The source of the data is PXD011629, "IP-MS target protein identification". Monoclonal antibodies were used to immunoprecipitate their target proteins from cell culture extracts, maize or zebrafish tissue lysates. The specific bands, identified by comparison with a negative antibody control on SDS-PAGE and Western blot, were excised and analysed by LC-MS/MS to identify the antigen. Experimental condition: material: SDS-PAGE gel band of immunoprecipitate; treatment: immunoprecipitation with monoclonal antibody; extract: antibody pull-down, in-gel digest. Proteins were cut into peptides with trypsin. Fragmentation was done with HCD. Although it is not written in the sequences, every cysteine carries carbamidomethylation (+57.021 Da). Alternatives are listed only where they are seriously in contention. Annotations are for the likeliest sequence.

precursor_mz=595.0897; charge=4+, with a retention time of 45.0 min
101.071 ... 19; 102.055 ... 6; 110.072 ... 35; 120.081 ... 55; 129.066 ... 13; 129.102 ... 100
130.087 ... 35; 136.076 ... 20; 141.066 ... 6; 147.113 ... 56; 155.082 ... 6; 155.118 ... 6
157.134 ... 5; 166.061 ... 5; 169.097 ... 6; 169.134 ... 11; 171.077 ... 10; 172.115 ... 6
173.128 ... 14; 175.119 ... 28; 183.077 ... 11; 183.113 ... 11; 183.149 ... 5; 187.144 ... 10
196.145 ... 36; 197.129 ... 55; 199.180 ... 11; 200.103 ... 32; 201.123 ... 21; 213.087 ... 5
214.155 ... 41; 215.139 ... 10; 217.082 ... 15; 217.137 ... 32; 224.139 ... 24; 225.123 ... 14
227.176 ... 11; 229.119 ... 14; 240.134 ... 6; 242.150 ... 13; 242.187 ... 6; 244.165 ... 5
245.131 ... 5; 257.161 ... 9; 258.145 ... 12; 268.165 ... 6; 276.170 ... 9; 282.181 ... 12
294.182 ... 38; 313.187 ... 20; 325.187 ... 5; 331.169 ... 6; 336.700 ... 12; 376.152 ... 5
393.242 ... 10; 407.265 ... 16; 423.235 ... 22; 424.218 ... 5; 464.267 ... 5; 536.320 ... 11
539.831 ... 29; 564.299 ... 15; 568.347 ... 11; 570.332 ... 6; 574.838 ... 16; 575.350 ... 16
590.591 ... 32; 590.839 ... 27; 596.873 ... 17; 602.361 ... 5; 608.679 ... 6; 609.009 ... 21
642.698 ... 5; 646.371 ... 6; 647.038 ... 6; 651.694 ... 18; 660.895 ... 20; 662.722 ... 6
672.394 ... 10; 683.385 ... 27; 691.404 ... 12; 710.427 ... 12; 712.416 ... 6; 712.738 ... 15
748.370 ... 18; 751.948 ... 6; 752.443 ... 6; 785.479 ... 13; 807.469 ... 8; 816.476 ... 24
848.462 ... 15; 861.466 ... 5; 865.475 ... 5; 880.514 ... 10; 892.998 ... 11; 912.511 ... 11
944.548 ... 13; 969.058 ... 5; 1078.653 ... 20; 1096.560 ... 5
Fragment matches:
mz,ion
147.113,y1 +K
294.182,y2 +F
407.265,y3 +L
575.350,y5 +PA
712.416,y6 +H
1078.653,y9 +PLR
539.831,y9^2+
660.895,y11^2+ +EL
710.427,y12^2+ +V
848.462,y14^2+ +EM[Oxidation]
912.511,y15^2+ +K
608.679,y15^3+
969.058,y16^2+ +I
646.371,y16^3+
712.738,y18^3+ +AQ
242.150,b2 +QL
313.187,b3 +A
129.102,y1-H2O
130.087,y1-NH3
276.170,y2-H2O
880.514,y15-CH4SO^2+
224.139,b2-H2O
225.123,b2-NH3
423.235,b4-H2O
424.218,b4-NH3
536.320,b5-H2O
892.998,b15-H2O^2+
101.071,a1
214.155,a2
590.591,prec-H2O^4+
590.839,prec-NH3^4+
169.097,internal-PA
200.103,internal-AQ
201.123,internal-VE-CO
229.119,internal-VE
240.134,internal-KE-H2O
242.187,internal-IK
258.145,internal-KE
282.181,internal-PAL
376.152,internal-EM[Oxidation]V
672.394,internal-PLRHPA
102.055,immonium E
110.072,immonium H
120.081,immonium F
Potential peptides:
* QLAQIKEM[Oxidation]VELPLRHPALFK [firm]
Mods: oxidation on M8; Precursor mass error: -2.3 ppm; Matched intensity: 57%; Cleavages seen: 13 of 19; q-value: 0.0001; Neutral mass: 2376.330 Da; Order not shown by the fragments: Q1-L2, E7-M8, E10-L11, P12-R14, P16-A17